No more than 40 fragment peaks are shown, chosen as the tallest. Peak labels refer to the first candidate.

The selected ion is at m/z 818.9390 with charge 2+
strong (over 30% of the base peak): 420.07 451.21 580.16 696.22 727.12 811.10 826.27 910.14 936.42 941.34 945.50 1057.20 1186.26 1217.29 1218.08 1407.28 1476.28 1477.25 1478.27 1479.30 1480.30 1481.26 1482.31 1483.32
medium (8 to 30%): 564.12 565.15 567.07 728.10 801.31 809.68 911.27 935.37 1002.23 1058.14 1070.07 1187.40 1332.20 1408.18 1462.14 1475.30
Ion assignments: y1 = 451.21 | y2 = 580.16 | y3 = 727.12 | y4 = 826.27 | y5 = 941.34 | y6 = 1070.07 | y7 = 1217.29 | b1 = 420.07 | b2 = 567.07 | b3 = 696.22 | b4 = 811.10 | b5 = 910.14 | b6 = 1057.20 | b7 = 1186.26 | precursor-H2O 2+ = 809.68 | y3 isotope = 728.10 | b5 isotope = 911.27 | b6 isotope = 1058.14 | b7 isotope = 1187.40
Top hit: (+304.21)-DFEDVFEK(+304.21)
Confidence: 99%
Not ruled out: -
Calculated mass: 1635.8641 Da; Intensity explained: 48%; Backbone bonds with an ion: 7 of 7; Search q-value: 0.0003; Order not shown by the fragments: none

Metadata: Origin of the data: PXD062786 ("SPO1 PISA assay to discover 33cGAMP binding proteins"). The sample originates from Bacillus phage SPO1. Infected lysate plus ligand (200 µM) heated 48–58 °C; soluble fraction reduced, alkylated, precipitated, trypsin/LysC digested, TMTpro 16-plex labelled, pooled, high-pH fractionated (6); Orbitrap Eclipse with FAIMS, 180-min nanoLC, SPS-MS3 quantification. Experimental condition: material: phage-infected cell lysate; extract: soluble protein after heat treatment (PISA); multiplexed conditions: buffer control, 3′3′-cGAMP 200 µM, 3′3′-cGG 200 µM; heat gradient 48–58 °C. Digestion protease: trypsin. The mass spectrometer used was Orbitrap Eclipse, with CID as the fragmentation method. Fragments were measured at unit resolution, so match them within 0.5 m/z.